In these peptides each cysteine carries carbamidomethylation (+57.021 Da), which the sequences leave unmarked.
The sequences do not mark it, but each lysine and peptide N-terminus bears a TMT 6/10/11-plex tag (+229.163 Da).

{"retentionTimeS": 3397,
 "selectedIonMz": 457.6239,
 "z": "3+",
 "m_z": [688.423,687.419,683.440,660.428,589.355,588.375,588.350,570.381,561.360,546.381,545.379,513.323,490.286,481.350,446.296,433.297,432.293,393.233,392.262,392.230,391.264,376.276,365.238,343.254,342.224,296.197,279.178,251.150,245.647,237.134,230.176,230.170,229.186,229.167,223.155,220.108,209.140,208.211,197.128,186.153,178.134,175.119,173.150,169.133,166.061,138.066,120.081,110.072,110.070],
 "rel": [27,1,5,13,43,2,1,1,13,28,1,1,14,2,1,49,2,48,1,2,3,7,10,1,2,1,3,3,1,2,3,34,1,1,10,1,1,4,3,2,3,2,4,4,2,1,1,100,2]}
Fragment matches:
110.072 Imm-H
169.133 internal-PV-CO
197.128 internal-PV
209.140 internal-VH-CO
223.155 internal-HI-CO
230.170 cleaved tag
237.134 internal-VH
251.150 internal-HI
296.197 internal-PVV
342.224 y4++
365.238 a1
376.276 y1
393.233 b1
433.297 y2
490.286 b2
546.381 y3
561.360 a3
589.355 b3
660.428 a4
683.440 y4
688.423 b4
First choice: YPVVHIGK
Assignment confidence: 0.99
Explained intensity: 89%
Bonds covered: 7 of 7
Source protein: Procollagen-lysine,2-oxoglutarate 5-dioxygenase 2 (PLOD2, O00469)
Organism: Homo sapiens
Neutral mass: 1369.850 Da
Order taken from the database: none

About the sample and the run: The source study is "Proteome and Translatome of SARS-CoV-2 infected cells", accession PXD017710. This one is from Homo sapiens. Experimental condition: run type: fraction series; material: cells; fraction: 7. Digestion was done with trypsin. Spectra were recorded on Q Exactive HF using HCD fragmentation.